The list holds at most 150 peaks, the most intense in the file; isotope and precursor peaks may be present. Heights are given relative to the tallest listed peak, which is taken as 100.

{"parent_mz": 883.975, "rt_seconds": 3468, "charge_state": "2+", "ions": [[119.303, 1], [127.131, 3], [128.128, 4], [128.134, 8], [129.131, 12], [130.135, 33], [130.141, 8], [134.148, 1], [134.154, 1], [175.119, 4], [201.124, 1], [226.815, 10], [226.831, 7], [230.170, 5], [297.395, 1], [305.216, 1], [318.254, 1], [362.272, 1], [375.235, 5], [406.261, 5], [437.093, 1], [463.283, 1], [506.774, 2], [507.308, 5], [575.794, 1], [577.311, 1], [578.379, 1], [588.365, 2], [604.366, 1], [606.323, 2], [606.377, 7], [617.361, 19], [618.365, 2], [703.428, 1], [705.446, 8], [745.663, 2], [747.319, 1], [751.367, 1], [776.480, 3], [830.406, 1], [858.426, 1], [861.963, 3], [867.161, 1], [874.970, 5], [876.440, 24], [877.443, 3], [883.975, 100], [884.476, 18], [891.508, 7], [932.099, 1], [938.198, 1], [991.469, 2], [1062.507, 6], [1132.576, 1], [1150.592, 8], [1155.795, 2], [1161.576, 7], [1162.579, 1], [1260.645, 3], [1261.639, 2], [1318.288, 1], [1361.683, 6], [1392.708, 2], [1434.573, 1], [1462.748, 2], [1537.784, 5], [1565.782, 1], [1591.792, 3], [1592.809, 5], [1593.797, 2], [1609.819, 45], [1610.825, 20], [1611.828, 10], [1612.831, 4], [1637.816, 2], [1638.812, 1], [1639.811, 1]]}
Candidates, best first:
  [+304.2071]-TTVVADSGDIESIR (very high, 99%)
Elemental formula: C68[13C]7H128N18[15N]2O28 | Matched intensity: 68% | Bond coverage: 9 of 13 | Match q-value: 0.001 | Precursor neutral mass: 1765.935 Da | Residues whose order the peaks leave open: S7-D9, I10-E11, S12-I13
Annotated peaks: [(127.13, "reporter ion"), (128.13, "reporter ion"), (128.13, "reporter ion"), (129.13, "reporter ion"), (130.14, "reporter ion"), (130.14, "reporter ion"), (134.15, "reporter ion"), (134.15, "reporter ion"), (175.12, "y1"), (201.12, "int(TV)"), (305.22, "tag ion"), (375.24, "y3"), (406.26, "b1"), (507.31, "b2"), (578.38, "a3"), (588.37, "b3-H2O"), (606.38, "b3"), (617.36, "y5"), (618.37, "y5 13C"), (705.45, "b4"), (776.48, "b5"), (858.43, "y8-H2O"), (874.97, "precursor-H2O²⁺"), (876.44, "y8"), (877.44, "y8 13C"), (883.98, "precursor²⁺"), (884.48, "precursor²⁺ 13C"), (891.51, "b6"), (991.47, "y9"), (1062.51, "y10"), (1132.58, "b9-H2O"), (1150.59, "b9"), (1161.58, "y11"), (1162.58, "y11 13C"), (1260.65, "y12"), (1261.64, "y12 13C"), (1361.68, "y13"), (1392.71, "b11")]

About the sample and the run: Protease for the digest: trypsin. Which instrument? Orbitrap Fusion Lumos.